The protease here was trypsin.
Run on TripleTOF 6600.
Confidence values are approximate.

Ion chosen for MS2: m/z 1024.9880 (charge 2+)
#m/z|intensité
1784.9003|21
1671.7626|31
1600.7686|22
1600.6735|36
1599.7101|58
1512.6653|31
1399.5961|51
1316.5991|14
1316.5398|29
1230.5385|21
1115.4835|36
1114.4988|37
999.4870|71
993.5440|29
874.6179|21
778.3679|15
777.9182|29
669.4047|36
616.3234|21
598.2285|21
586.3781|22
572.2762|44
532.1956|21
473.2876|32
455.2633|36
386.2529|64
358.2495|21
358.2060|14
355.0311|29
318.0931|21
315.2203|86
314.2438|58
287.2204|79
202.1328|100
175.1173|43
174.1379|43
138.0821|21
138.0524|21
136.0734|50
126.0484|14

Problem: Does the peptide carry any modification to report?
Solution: Yes. On the peptide: an iTRAQ 4-plex tag on the N-terminus and oxidation on M6.

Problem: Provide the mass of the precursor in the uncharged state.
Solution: Taking the proton mass 1.00728 off the m/z and then multiplying by 2 gives 2047.961 Da.

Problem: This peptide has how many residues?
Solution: The peptide has 17 residues.

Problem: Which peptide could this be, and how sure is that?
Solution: (itraq4)-GIASLM(ox)SDDIQGEAYYR
Chance of being right: 99%

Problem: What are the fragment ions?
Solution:
y1 175.1173
y4 572.2762
y8 999.4870
y9 1114.4988
y11 1316.5991
b1 202.1328
b2 315.2203
b3 386.2529
b4 473.2876
b5 586.3781
b4-H2O 455.2633
b6-CH4SO 669.4047
a1 174.1379
a2 287.2204
a3 358.2495
int. SDD 318.0931
immonium Y 136.0734
y9 M+1 1115.4835

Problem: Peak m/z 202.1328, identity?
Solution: What appears at m/z 202.1328 is b1, namely the first residue (G), charge 1+.

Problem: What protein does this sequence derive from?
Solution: Dirigent protein (COLO4_21757, A0A1R3IR96), residues 113 to 129.

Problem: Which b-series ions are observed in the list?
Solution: b1, b2, b3, b4 and b5.

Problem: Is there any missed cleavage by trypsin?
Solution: None were missed.